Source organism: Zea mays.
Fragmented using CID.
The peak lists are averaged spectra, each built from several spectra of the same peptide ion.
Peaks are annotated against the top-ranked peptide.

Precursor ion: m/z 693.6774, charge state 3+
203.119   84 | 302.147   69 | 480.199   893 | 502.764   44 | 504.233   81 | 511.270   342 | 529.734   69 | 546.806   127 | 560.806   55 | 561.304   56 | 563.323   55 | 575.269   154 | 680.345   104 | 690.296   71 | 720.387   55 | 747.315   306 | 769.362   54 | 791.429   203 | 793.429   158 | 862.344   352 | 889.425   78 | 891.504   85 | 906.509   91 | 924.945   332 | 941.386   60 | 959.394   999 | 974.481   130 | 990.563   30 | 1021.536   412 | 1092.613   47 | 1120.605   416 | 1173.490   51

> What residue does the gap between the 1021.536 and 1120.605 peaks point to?
A gap of 99.069 fits valine (V), residue mass 99.068.

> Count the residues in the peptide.
Length: 21 residues.

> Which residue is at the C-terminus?
That is lysine (K).

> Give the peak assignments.
504.23: y6 | 575.27: y7 +A | 690.30: y8 +D | 747.32: y9 +G | 862.34: y10 +D | 959.39: y11 +P | 480.20: y11^2+ | 529.73: y12^2+ +V | 1173.49: y13 +D | 889.43: y18^2+ | 924.95: y19^2+ +A | 974.48: y20^2+ +V | 302.15: b3 +MVA | 680.35: b6 +LQH | 793.43: b7 +L | 906.51: b8 +L | 1021.54: b9 +D | 511.27: b9^2+ | 1120.61: b10 +V | 560.81: b10^2+ | 941.39: y11-18 | 502.76: b9-17^2+ | 203.12: a2 | 1092.61: a10 | 561.30: b10^2+ iso1

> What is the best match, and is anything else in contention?
- MVALQHLLDVPDGDAGAGGDK: 0.99